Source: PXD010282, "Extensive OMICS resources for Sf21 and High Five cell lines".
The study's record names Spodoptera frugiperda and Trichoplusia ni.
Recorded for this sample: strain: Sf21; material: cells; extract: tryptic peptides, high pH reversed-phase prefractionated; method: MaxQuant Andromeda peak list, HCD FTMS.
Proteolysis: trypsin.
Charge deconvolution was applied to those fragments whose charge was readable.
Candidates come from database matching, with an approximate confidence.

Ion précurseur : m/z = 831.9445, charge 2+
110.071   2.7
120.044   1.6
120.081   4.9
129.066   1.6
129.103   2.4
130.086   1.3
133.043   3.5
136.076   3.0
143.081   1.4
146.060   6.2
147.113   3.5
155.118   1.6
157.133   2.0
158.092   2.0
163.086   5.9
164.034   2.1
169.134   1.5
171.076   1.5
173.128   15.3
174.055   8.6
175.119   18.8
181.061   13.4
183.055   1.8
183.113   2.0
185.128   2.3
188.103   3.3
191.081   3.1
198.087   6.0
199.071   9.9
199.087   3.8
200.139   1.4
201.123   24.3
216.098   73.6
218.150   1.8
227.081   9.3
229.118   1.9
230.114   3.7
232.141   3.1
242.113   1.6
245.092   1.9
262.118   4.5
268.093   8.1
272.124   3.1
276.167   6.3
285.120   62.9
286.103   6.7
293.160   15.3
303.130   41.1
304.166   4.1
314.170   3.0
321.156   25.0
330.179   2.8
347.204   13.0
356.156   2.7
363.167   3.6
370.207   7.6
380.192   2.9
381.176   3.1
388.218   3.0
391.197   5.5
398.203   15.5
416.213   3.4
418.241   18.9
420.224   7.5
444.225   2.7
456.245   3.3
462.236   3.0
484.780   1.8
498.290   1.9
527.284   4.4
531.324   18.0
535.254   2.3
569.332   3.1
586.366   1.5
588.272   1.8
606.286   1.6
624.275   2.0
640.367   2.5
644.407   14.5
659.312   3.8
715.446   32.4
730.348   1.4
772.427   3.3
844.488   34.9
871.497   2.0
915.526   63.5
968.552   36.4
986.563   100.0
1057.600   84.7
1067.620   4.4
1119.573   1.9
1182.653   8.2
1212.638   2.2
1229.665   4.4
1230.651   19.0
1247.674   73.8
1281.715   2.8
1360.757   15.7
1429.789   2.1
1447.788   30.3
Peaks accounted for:
AA internal	143.081
AL-CO internal	157.133
y1-NH3	158.092
SL-CO internal	173.128
y1	175.119
SL-H2O internal	183.113
AL internal	185.128
a2	188.103
b2-H2O	198.087
b2-NH3	199.071
SL internal	201.123
b2	216.098
W(+3.99)A internal	262.118
AAE internal	272.124
y2	276.167
b3-H2O	285.120
b3-NH3	286.103
b3	303.130
LW(+3.99) internal	304.166
EAL internal	314.170
y3-NH3	330.179
y3	347.204
a4	388.218
SLW(+3.99) internal	391.197
b4-H2O	398.203
b4	416.213
y4	418.241
SLW(+3.99)A internal	462.236
y10-H2O^2	484.780
y5	531.324
b5-H2O	588.272
b5	606.286
y6	644.407
b6-H2O	659.312
y7	715.446
b7-H2O	730.348
y8	844.488
y9	915.526
y10-H2O	968.552
y10	986.563
y11	1057.600
y12-H2O	1229.665
y12-NH3	1230.651
y12	1247.674
y13	1360.757
y14-H2O	1429.789
y14	1447.788
Proposed peptides:
- SQSLW(+3.99)AAAEALLAATR - 90%
Mods: oxidation to kynurenine on W5
Precursor error: +0.5 ppm
Matched intensity: 80%
Bonds covered: 14 of 15
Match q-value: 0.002
Precursor neutral mass: 1661.874 Da